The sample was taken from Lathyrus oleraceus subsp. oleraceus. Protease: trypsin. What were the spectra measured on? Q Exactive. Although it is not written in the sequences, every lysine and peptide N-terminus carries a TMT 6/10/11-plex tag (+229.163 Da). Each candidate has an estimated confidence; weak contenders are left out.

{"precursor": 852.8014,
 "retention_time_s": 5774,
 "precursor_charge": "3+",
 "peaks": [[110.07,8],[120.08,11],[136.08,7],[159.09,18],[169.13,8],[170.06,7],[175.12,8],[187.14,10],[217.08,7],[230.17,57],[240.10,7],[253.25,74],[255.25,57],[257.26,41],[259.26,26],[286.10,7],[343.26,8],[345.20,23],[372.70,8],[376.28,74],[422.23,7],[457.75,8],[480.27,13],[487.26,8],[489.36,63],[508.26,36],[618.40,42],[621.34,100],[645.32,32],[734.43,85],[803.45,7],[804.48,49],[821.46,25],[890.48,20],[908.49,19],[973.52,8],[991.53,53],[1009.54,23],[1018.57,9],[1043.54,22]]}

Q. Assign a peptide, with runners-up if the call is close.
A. DYLLSSTISDTLDVWELK, firm, 99%

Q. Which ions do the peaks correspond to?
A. y1 (376.28), y2 (489.36), y3 (618.40), y4 (804.48), y6 (1018.57), b1 (345.20), b2 (508.26), b3 (621.34), b4 (734.43), b5 (821.46), b6 (908.49), b7 (1009.54), b5-H2O (803.45), b6-H2O (890.48), b7-H2O (991.53), a2 (480.27), internal DT (217.08), imm Y (136.08), imm W (159.09), intact tag (230.17)

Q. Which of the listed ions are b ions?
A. b1, b2, b3, b4, b5, b6 and b7.